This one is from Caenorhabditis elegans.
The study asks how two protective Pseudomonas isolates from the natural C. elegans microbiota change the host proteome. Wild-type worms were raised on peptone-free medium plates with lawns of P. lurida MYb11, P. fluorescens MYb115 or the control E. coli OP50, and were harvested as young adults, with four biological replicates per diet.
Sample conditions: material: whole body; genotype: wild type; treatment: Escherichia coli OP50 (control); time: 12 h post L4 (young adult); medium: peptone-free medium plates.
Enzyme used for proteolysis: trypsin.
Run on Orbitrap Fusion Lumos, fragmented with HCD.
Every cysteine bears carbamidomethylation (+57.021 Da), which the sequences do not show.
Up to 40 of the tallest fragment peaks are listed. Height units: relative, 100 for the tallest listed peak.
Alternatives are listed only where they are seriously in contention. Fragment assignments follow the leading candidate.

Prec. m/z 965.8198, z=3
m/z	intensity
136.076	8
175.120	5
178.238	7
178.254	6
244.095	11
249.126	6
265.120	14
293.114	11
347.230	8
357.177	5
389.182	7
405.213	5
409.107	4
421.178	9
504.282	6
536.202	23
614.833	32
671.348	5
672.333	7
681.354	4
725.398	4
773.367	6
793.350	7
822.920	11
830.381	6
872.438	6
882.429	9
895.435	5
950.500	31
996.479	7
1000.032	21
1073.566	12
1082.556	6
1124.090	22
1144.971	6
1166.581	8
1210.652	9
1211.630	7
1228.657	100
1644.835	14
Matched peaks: [(347.23, "y3"), (1228.66, "y11"), (614.83, "y11 2+"), (1644.84, "y15"), (822.92, "y15 2+"), (950.50, "y18 2+"), (1000.03, "y19 2+"), (1073.57, "y20 2+"), (1124.09, "y21 2+"), (293.11, "b2"), (421.18, "b3"), (536.20, "b4"), (996.48, "b8"), (1210.65, "y11-H2O"), (1211.63, "y11-NH3"), (265.12, "a2"), (244.10, "internal QD"), (249.13, "internal TF"), (357.18, "internal QDI"), (405.21, "internal TFVG"), (136.08, "immonium Y")]
First choice: YEQDITFVGVVGMLDPPRTEVSDSIK 90%
PTMs: none | Formula: C128H203N31O43S | Share of listed intensity explained: 76% | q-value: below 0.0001 | Precursor neutral mass: 2894.438 Da | Residues the ladder does not order: Y1-E2, G9-V11, G12-D15, P16-D23, S24-K26